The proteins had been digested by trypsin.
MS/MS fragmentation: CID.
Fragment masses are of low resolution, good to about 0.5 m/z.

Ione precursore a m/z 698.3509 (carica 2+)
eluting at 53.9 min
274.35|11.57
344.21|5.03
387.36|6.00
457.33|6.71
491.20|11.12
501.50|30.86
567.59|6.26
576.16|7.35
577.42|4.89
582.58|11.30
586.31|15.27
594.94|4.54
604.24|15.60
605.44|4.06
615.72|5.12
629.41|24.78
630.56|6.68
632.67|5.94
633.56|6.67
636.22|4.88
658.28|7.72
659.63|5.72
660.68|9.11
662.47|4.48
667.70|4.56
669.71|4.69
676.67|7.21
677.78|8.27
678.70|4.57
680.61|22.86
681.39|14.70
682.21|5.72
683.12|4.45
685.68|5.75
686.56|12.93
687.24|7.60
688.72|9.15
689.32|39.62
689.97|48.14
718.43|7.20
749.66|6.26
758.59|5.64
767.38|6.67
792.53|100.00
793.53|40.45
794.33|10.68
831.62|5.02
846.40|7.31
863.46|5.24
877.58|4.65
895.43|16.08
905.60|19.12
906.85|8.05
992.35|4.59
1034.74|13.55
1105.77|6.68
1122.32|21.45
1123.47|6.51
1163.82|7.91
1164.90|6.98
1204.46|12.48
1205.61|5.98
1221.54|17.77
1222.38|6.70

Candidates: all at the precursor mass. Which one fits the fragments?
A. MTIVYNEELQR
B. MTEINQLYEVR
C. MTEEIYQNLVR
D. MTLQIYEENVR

The peptide is MTEEIYQNLVR (C). Ion matches (b and y): 4 for A, 7 for B, 16 for C and 6 for D.

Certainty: high
Labelled peaks:
  274.35 y2 +VR
  387.36 y3 +L
  501.50 y4 +N
  629.41 y5 +Q
  792.53 y6 +Y
  905.60 y7 +I
  1034.74 y8 +E
  1163.82 y9 +E
  582.58 y9++
  491.20 b4
  604.24 b5 +I
  767.38 b6 +Y
  895.43 b7 +Q
  1122.32 b9 +NL
  1221.54 b10 +V
  344.21 b3-H2O
  586.31 b5-H2O
  992.35 b8-NH3
  1204.46 b10-NH3
  689.32 precursor-H2O++
  605.44 b5 13C
  630.56 y5 13C
  793.53 y6 13C
  1123.47 b9 13C
  1164.90 y9 13C
  1205.61 b10-NH3 13C
  1222.38 b10 13C